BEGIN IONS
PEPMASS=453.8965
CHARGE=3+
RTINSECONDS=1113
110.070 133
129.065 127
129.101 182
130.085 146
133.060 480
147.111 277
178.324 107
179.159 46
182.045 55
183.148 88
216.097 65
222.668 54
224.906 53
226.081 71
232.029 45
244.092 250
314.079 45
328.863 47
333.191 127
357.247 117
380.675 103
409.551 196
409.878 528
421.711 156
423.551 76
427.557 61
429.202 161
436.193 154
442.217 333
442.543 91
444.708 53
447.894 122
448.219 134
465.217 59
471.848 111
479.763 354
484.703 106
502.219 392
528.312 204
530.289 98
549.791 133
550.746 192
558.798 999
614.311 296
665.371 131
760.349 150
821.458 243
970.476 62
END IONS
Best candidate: DQGTHGVHGNPLK, 99%
Elemental formula: C57H90N20O19
Error: -1.1 ppm
Observed mass: 1358.668 Da
Residues whose order the peaks leave open: D1-Q2, G6-V7, G9-N10
Peak identities: 147.111 (y1+), 357.247 (y3+), 528.312 (y5+), 665.371 (y6+), 333.191 (y6++), 821.458 (y8+), 479.763 (y9++), 530.289 (y10++), 558.798 (y11++), 244.092 (b2+), 502.219 (b10++), 550.746 (b11++), 129.101 (y1-H2O+), 130.085 (y1-NH3+), 549.791 (y11-H2O++), 614.311 (y12-NH3++), 226.081 (b2-H2O+), 436.193 (b9-H2O++), 216.097 (a2+), 447.894 (parent-H2O+++), 448.219 (parent-NH3+++), 110.070 (Imm-H)

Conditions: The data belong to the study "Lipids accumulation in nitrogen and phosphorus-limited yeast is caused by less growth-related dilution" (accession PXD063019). Species listed for the study: Yarrowia lipolytica and Rhodotorula toruloides. Sample conditions: strain: IFO0880; material: cells; method: label-free data-dependent acquisition, Orbitrap Fusion Lumos. The protease used was trypsin. Which fragmentation method? HCD.